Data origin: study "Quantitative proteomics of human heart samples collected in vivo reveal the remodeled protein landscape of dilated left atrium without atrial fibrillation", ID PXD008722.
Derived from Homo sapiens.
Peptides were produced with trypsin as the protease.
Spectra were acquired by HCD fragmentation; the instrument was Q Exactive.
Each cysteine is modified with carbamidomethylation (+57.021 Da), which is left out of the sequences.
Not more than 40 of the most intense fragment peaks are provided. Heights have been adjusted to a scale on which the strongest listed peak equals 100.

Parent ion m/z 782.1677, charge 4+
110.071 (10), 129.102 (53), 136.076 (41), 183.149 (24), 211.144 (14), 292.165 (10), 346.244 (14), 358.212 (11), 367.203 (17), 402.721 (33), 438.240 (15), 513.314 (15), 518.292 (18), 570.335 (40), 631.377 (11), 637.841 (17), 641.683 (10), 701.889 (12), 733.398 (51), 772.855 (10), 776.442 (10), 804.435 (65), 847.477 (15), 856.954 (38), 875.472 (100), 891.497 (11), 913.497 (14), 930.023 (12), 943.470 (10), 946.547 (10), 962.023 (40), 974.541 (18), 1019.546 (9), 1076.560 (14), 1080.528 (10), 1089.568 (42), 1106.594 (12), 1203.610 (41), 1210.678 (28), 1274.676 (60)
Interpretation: RSLGVGYAAVDNPIFYKPNTAM[Oxidation]LLGDAKK
How sure: 0.99
Formula: C141H225N37O41S
Calculated mass: 3124.6379 Da
Explained intensity: 94%
Cleavages seen: 16 of 28
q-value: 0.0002
Residues the ladder does not order: R1-V5, F15-Y16, P18-A21, M22-L23, G25-D26, A27-K29
Matched peaks:
346.244 y3 +AKK
518.292 y5 +GD
631.377 y6 +L
891.497 y8 +M[Oxidation]L
1274.676 y12
637.841 y12^2
701.889 y13^2 +K
856.954 y15^2 +FY
913.497 y16^2 +I
962.023 y17^2 +P
641.683 y17^3
1076.560 y19^2 +DN
513.314 b5
570.335 b6 +G
733.398 b7 +Y
367.203 b7^2
804.435 b8 +A
402.721 b8^2
875.472 b9 +A
438.240 b9^2
974.541 b10 +V
1089.568 b11 +D
1203.610 b12 +N
129.102 y1-H2O
1210.678 y12-CH4SO
930.023 y17-CH4SO^2
776.442 a8
847.477 a9
946.547 a10
183.149 int(PI-CO)
211.144 int(PI)
292.165 int(YK)
358.212 int(PIF)
136.076 imm Y